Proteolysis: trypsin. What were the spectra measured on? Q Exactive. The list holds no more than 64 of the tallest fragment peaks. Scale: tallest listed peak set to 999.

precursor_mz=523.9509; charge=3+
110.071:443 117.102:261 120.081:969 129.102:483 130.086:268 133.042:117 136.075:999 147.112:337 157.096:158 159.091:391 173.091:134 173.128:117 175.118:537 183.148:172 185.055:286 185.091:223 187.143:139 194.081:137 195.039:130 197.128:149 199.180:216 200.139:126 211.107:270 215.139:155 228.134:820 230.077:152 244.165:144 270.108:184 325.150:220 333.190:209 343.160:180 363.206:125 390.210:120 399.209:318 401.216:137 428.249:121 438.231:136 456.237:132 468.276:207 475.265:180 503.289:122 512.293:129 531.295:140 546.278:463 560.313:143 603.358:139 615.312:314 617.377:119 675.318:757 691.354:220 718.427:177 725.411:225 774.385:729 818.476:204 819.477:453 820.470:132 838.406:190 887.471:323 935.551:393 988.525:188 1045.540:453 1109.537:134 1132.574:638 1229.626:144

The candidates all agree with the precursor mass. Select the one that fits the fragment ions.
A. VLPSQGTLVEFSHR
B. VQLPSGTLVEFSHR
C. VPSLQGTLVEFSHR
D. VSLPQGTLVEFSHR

B - VQLPSGTLVEFSHR. Compare the matched b and y ions: 8 for A, 12 for B, 9 for C and 8 for D.

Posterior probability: 0.99
Peak labels: imm F = 120.081, b2 = 228.134, y5 = 675.318, y6 = 774.385, y10 = 1132.574, y1 = 175.118, y4 = 546.278, y9 = 1045.540, imm H = 110.071, y7 = 887.471, y3 = 399.209, y11++ = 615.312, b2-NH3 = 211.107, internal-PS = 185.091, y8 = 988.525, internal-PSGT = 343.160, internal-PS-CO = 157.096, internal-TL = 215.139, internal-TL-H2O = 197.128, y11 = 1229.626, internal-TL-CO = 187.143, a2 = 200.139